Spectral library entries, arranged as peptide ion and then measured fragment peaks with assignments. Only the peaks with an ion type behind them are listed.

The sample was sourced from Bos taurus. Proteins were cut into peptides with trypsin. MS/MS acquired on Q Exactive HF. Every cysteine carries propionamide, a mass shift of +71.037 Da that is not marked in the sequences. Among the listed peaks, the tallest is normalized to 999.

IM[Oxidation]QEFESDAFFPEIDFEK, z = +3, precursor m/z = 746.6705
199.108; 88 = internal PE-CO
203.067; 74 = internal SD
217.135; 42 = internal FP-CO
227.102; 160 = internal PE
245.131; 33 = internal FP
261.129; 59 = b2
276.101; 49 = internal M[Oxidation]Q
276.156; 46 = y2
277.119; 36 = internal EF
340.186; 63 = internal PEI
374.170; 37 = internal FPE
423.225; 130 = y3
439.218; 395 = y7++
455.214; 101 = internal PEID
512.754; 78 = y8++
518.228; 139 = b4
534.219; 37 = internal QEFE
538.250; 134 = y4
602.279; 145 = internal PEIDF
651.337; 153 = y5
665.299; 150 = b5
731.328; 88 = internal PEIDFE
780.377; 160 = y6
794.340; 133 = b6
859.420; 35 = y7-H2O
877.430; 999 = y7
996.394; 93 = b8
1024.497; 300 = y8
1049.424; 48 = b9-H2O
1067.437; 142 = b9
1171.561; 102 = y9
Reliability: 99%

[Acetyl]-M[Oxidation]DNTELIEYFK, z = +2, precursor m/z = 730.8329
102.055; 140 = Imm-E
120.081; 619 = Imm-F
129.102; 337 = y1-H2O
130.086; 98 = y1-NH3
136.076; 148 = Imm-Y
147.113; 353 = y1
162.058; 191 = a1
190.053; 999 = b1
241.082; 129 = b2-CH4SO
294.180; 238 = y2
457.241; 235 = y3
502.159; 183 = b4-H2O
586.287; 341 = y4
699.361; 162 = y5
812.453; 208 = y6
941.501; 205 = y7
1271.619; 153 = y10
Reliability: 99%

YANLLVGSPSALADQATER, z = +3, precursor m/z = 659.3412
136.076; 578 = Imm-Y
157.134; 133 = internal AL-CO
167.082; 133 = internal SP-H2O
175.119; 367 = y1
185.092; 99 = internal SP
185.128; 74 = internal AL
207.112; 94 = a2
235.108; 150 = b2
238.119; 82 = internal PSA-H2O
256.130; 94 = internal PSA
341.219; 106 = internal NLL
349.150; 276 = b3
405.210; 217 = y3
434.242; 92 = a4
462.235; 155 = b4
476.246; 246 = y4
547.323; 74 = a5
575.319; 99 = b5
579.794; 243 = y11++
586.301; 74 = y5-H2O
604.306; 466 = y5
657.358; 100 = b6-NH3
674.388; 126 = b6
719.330; 799 = y6
790.368; 999 = y7
801.417; 125 = b8-NH3
818.446; 107 = b8
903.456; 359 = y8
974.492; 176 = y9
984.517; 239 = b10-H2O
1061.523; 172 = y10
1158.574; 162 = y11
Reliability: 99%